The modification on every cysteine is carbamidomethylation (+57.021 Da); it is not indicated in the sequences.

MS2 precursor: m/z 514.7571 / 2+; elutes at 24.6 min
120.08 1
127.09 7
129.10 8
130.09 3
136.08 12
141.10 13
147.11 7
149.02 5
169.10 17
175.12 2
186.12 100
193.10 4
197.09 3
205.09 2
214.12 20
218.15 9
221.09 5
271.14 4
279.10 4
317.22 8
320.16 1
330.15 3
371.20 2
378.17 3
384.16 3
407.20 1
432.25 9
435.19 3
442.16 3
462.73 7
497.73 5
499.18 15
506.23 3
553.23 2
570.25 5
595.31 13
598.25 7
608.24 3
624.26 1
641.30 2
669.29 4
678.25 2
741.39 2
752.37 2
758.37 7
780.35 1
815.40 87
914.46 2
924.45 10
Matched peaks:
mz,ion
147.11,y1
218.15,y2
317.22,y3
432.25,y4
595.31,y5
758.37,y6
815.40,y7
914.46,y8
214.12,b2
271.14,b3
129.10,y1-H2O
130.09,y1-NH3
197.09,b2-NH3
186.12,a2
193.10,int. GY-CO
221.09,int. GY
279.10,int. YD
320.16,int. VGY
378.17,int. YDV
384.16,int. GYY
442.16,int. YYD
499.18,int. GYYD
136.08,Imm-Y
Call: NVGYYDVAK
Est. probability: 99%
Not ruled out: none close
Calculated monoisotopic mass: 1027.4975 Da
Intensity explained: 74%
Protein match: Ankyrin repeat domain-containing protein 12 (ANKRD12, Q6UB98)
Protein's organism: Homo sapiens

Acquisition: Sample source (organism): Homo sapiens. Peptide fragmentation: HCD.